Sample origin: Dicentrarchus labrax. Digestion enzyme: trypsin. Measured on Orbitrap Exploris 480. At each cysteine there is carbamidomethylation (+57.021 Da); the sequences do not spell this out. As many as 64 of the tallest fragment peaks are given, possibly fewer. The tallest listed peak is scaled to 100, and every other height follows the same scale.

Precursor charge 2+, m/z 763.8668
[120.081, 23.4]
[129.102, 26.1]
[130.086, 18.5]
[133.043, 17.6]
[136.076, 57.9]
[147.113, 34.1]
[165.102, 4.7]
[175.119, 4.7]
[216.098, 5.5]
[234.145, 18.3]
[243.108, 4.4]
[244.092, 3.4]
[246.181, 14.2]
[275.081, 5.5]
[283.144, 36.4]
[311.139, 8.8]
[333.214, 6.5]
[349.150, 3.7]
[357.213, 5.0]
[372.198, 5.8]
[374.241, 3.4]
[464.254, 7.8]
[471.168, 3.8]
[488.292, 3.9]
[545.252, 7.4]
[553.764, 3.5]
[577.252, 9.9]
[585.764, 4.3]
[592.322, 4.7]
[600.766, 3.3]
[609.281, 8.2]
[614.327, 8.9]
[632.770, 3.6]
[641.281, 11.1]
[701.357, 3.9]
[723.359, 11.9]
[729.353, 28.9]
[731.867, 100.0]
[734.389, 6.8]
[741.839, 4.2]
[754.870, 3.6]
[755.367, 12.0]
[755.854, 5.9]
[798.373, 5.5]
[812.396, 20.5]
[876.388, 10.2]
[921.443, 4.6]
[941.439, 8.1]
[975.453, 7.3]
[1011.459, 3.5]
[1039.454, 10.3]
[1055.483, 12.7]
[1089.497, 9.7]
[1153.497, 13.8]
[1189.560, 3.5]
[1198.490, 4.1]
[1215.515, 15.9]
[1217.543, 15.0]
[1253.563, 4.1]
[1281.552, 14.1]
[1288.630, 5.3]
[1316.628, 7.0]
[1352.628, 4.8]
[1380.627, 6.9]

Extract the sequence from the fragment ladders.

With m/z 763.8668 and charge 2+, the precursor has a neutral mass of 1525.719 Da.

y ladder from the C-terminus, baseline water + proton = 19.018:
y1 147.113: +128.095 = K
y2 246.181: +99.068 = V
y3 374.241: +128.060 = Q
Delta mass, final y ion to intact peptide (MH+): 1152.49 = a gap, left open

b series (read from the N-terminus; start 1.007, a proton):
b2 216.098: +215.091 = possibly N + T, or Q + S
b3 372.198: +156.100 = R
b5 614.327: +242.129 = possibly E + L/I, or K + N
b6 729.353: +115.026 = D
b7 876.388: +147.035 = M(+15.99)
b8 1039.454: +163.066 = Y
b9 1153.497: +114.043 = N
b10 1281.552: +128.055 = Q
b11 1380.627: +99.075 = V
Last b -> MH+ - H2O (whole peptide): 128.09 = K

Together the steps give <gap 215.091>R<gap 242.129>DM[Oxidation]YNQVK, with each open stretch written as its mass.

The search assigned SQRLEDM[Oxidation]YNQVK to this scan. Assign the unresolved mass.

SQ weighs 215.091, for the gap of 215.091.
LE weighs 242.127, for the gap of 242.129.
Its calculated mass is 1525.719 Da, and the precursor gives 1525.719.

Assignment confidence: firm
Ion assignments: 129.10 y1-H2O, 130.09 y1-NH3, 136.08 immonium Y, 147.11 y1, 216.10 b2, 246.18 y2, 357.21 y3-NH3, 372.20 b3, 374.24 y3, 577.25 b9++, 614.33 b5, 632.77 b10-NH3++, 641.28 b10++, 701.36 a6, 729.35 b6, 731.87 parent-CH4SO++, 734.39 y6-CH4SO, 754.87 parent-H2O++, 812.40 b7-CH4SO, 876.39 b7, 975.45 b8-CH4SO, 1011.46 a8, 1039.45 b8, 1089.50 b9-CH4SO, 1153.50 b9, 1253.56 a10, 1281.55 b10, 1316.63 b11-CH4SO, 1352.63 a11, 1380.63 b11